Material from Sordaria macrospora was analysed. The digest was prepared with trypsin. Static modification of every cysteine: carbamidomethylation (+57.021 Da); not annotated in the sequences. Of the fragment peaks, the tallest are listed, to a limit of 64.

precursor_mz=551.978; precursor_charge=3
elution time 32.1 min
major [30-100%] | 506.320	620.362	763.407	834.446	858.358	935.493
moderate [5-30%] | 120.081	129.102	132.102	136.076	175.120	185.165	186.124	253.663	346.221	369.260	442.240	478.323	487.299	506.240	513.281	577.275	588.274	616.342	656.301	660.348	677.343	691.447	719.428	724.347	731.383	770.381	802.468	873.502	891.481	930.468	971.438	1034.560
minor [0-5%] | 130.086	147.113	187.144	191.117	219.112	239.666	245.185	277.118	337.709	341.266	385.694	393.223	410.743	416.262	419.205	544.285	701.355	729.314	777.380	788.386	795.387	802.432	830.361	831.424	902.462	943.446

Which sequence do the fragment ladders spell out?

Precursor neutral mass is 1652.912 Da (m/z 551.978, charge state 3+).

We read the y series from the C-terminus, starting from water plus a proton (19.018):
y1 175.120: +156.102 = R
y3 416.262: +241.142 = maybe L/I + Q; order not shown
y4 487.299: +71.037 = A
y5 616.342: +129.043 = E
y6 763.407: +147.065 = F
y7 834.446: +71.039 = A
y8 935.493: +101.047 = T
y9 1034.560: +99.067 = V
Final y -> MH+: 619.36 = a gap of unknown composition

We read the b series from the N-terminus, starting from a proton (1.007):
b? 369.260: +368.253 = a gap of unknown composition
b? 506.320: +137.060 = H
b? 620.362: +114.042 = N
b? 719.428: +99.066 = V

So far the sequence reads (368.253 Da)HNVTAFEA(241.142 Da)R, with masses in place of the unread parts.

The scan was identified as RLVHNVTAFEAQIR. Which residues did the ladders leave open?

368.253: RLV, 368.254 by calculation
241.142: QI, 241.143 by calculation
Total: 1652.911 Da calculated, 1652.912 Da from the precursor.

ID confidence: 99%
Marked peaks: y1 (175.12), y3 (416.26), y4 (487.30), y5 (616.34), y6 (763.41), y7 (834.45), y8 (935.49), y9 (1034.56), b3 (369.26), b4 (506.32), b4(2+) (253.66), b5 (620.36), b6 (719.43), b7(2+) (410.74), b7-H2O (802.47), b8-H2O (873.50), a3 (341.27), a4 (478.32), internal-AF-CO (191.12), internal-AF (219.11), internal-FE (277.12), F immonium (120.08)